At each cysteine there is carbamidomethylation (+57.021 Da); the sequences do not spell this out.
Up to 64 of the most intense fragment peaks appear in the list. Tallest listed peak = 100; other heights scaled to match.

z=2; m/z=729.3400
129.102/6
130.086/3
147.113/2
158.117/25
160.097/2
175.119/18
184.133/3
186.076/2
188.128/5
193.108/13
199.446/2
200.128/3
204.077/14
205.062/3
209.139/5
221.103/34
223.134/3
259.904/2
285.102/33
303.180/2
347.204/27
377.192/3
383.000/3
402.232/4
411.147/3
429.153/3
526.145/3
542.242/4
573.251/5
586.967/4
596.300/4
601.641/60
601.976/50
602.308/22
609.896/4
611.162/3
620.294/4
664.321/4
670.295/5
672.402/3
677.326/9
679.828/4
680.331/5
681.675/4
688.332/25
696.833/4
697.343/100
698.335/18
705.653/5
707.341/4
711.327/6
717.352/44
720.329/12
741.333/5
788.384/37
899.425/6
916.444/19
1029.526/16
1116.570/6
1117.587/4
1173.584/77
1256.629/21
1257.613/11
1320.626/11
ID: HM(ox)GSIQAPTGDTAR
Assignment confidence: very strong
Mods: oxidation on M2 | Calculated mass: 1456.6729 Da | Intensity explained: 57% | Cleavages seen: 10 of 13 | Protein match: HEAT repeat-containing protein 6 (HEATR6, Q6AI08) | Protein positions: 1138-1151 | Protein's organism: Homo sapiens | Stretches of unproven order: T9-D11, T12-A13
Fragment assignments:
129.102/6 "none"
130.086/3 "none"
147.113/2 "none"
158.117/25 "none"
160.097/2 "none"
175.119/18 "y1"
184.133/3 "none"
186.076/2 "none"
188.128/5 "none"
193.108/13 "none"
199.446/2 "none"
200.128/3 "none"
204.077/14 "none"
205.062/3 "none"
209.139/5 "none"
221.103/34 "b2-CH4SO"
223.134/3 "none"
259.904/2 "none"
285.102/33 "b2"
303.180/2 "none"
347.204/27 "y3"
377.192/3 "none"
383.000/3 "none"
402.232/4 "none"
411.147/3 "b4-H2O"
429.153/3 "b4"
526.145/3 "none"
542.242/4 "b5"
573.251/5 "none"
586.967/4 "none"
596.300/4 "none"
601.641/60 "none"
601.976/50 "none"
602.308/22 "none"
609.896/4 "none"
611.162/3 "none"
620.294/4 "y6"
664.321/4 "none"
670.295/5 "b6"
672.402/3 "none"
677.326/9 "none"
679.828/4 "none"
680.331/5 "none"
681.675/4 "none"
688.332/25 "none"
696.833/4 "none"
697.343/100 "precursor-CH4SO²⁺"
698.335/18 "none"
705.653/5 "none"
707.341/4 "none"
711.327/6 "none"
717.352/44 "y7"
720.329/12 "precursor-H2O²⁺"
741.333/5 "b7"
788.384/37 "y8"
899.425/6 "y9-NH3"
916.444/19 "y9"
1029.526/16 "y10"
1116.570/6 "y11"
1117.587/4 "none"
1173.584/77 "y12"
1256.629/21 "y13-CH4SO"
1257.613/11 "none"
1320.626/11 "y13"

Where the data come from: The sample is from Homo sapiens. Sample details: run type: fraction series; strain: HEK293; material: cells; dose: 250 µg peptide; fraction: 05. Protease: trypsin. The technique used to fragment the peptides was HCD.